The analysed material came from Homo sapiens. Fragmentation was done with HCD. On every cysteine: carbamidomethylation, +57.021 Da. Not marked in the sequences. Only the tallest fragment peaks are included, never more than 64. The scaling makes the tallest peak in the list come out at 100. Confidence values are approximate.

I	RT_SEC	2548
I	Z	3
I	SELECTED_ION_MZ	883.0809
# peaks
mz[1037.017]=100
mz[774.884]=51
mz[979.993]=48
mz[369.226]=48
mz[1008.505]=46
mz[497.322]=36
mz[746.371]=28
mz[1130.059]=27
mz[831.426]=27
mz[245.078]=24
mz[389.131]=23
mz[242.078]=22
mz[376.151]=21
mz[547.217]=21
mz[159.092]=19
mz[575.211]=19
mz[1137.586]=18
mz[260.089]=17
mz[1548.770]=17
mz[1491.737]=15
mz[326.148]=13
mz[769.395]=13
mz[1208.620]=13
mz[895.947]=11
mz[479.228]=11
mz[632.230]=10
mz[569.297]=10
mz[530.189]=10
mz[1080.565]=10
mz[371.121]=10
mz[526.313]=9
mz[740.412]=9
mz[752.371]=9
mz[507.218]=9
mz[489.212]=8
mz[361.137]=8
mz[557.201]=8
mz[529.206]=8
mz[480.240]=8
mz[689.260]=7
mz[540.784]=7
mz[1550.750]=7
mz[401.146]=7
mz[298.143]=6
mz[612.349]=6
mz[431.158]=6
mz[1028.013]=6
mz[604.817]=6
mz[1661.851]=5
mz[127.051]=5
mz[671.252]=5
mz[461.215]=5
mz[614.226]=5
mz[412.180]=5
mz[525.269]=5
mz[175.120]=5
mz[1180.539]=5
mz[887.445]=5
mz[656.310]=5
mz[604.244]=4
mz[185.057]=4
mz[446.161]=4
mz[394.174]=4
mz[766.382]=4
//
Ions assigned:
| m/z | ion |
|---|---|
| 175.120 | y1 |
| 369.226 | y3 |
| 497.322 | y4 |
| 612.349 | y5 |
| 740.412 | y6 |
| 1080.565 | y9 |
| 540.784 | y9 2+ |
| 1137.586 | y10 |
| 569.297 | y10 2+ |
| 1208.620 | y11 |
| 604.817 | y11 2+ |
| 1491.737 | y14 |
| 746.371 | y14 2+ |
| 1548.770 | y15 |
| 774.884 | y15 2+ |
| 1661.851 | y16 |
| 831.426 | y16 2+ |
| 895.947 | y17 2+ |
| 979.993 | y19 2+ |
| 1008.505 | y20 2+ |
| 1037.017 | y21 2+ |
| 1130.059 | y22 2+ |
| 260.089 | b3 |
| 389.131 | b4 |
| 575.211 | b5 |
| 632.230 | b6 |
| 689.260 | b7 |
| 887.445 | y17-NH3 2+ |
| 1028.013 | y21-H2O 2+ |
| 127.051 | b2-H2O |
| 242.078 | b3-H2O |
| 371.121 | b4-H2O |
| 557.201 | b5-H2O |
| 614.226 | b6-H2O |
| 671.252 | b7-H2O |
| 361.137 | a4 |
| 547.217 | a5 |
| 245.078 | int DE |
| 298.143 | int PAE |
| 431.158 | int DEW |
| 159.092 | immonium W |
Shortlist:
- GSDEWGGPAELGPGEAGPGWQDKPPR (prob. 0.99)
Mods: none | Calculated mass: 2646.2099 Da | Intensity explained: 81% | Bonds covered: 17 of 25 | Source protein: Protein Smaug homolog 2 (SAMD4B, Q5PRF9) | Location: 171-196 | Species: Homo sapiens